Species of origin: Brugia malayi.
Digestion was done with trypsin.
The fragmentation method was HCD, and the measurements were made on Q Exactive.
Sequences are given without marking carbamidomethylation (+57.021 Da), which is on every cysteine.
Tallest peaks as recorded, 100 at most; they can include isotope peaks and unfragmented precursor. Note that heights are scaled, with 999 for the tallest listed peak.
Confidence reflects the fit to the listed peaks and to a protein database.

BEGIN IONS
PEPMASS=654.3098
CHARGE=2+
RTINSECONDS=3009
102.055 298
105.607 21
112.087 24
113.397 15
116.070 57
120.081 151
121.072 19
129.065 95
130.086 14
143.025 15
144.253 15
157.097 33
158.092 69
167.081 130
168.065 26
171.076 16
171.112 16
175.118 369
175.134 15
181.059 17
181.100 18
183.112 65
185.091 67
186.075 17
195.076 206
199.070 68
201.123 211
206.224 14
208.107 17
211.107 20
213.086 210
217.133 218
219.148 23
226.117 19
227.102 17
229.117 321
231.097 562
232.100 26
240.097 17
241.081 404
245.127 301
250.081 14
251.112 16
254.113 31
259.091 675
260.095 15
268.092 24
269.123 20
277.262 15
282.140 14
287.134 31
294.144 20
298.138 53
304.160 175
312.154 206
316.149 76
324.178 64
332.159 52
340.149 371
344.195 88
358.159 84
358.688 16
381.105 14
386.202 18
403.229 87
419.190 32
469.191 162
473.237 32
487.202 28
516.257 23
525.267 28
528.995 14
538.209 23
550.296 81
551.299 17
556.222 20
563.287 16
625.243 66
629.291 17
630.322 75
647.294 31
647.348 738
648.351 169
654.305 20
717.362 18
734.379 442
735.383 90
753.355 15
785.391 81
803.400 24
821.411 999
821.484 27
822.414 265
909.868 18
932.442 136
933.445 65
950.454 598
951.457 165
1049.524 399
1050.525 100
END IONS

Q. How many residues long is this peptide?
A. The peptide has 11 residues.

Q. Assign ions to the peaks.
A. {"175.118": "y1 +R", "304.160": "y2 +E", "403.229": "y3 +V", "550.296": "y4 +F", "647.348": "y5 +P", "324.178": "y5^2+", "734.379": "y6 +S", "821.411": "y7 +S", "950.454": "y8 +E", "1049.524": "y9 +V", "525.267": "y9^2+", "259.091": "b2 +EE", "358.159": "b3 +V", "487.202": "b4 +E", "158.092": "y1-NH3", "287.134": "y2-NH3", "386.202": "y3-NH3", "630.322": "y5-NH3", "358.688": "y6-H2O^2+", "803.400": "y7-H2O", "932.442": "y8-H2O", "516.257": "y9-H2O^2+", "241.081": "b2-H2O", "340.149": "b3-H2O", "469.191": "b4-H2O", "556.222": "b5-H2O", "102.055": "a1", "231.097": "a2", "654.305": "prec^2+", "157.097": "internal SP-CO", "167.081": "internal SP-H2O", "185.091": "internal SP", "201.123": "internal EV-CO", "211.107": "internal EV-H2O", "217.133": "internal PF-CO", "229.117": "internal EV", "245.127": "internal PF", "298.138": "internal VES-H2O", "316.149": "internal VES", "332.159": "internal SPF", "344.195": "internal PFV", "419.190": "internal SSPF", "473.237": "internal PFVE", "112.087": "Imm-R-NH3", "120.081": "Imm-F", "232.100": "a2 isotope", "260.095": "b2 isotope", "551.299": "y4 isotope", "648.351": "y5 isotope", "735.383": "y6 isotope", "822.414": "y7 isotope", "933.445": "y8-H2O isotope", "951.457": "y8 isotope", "1050.525": "y9 isotope"}

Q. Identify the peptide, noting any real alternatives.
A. EEVESSPFVER
Reliability: 99%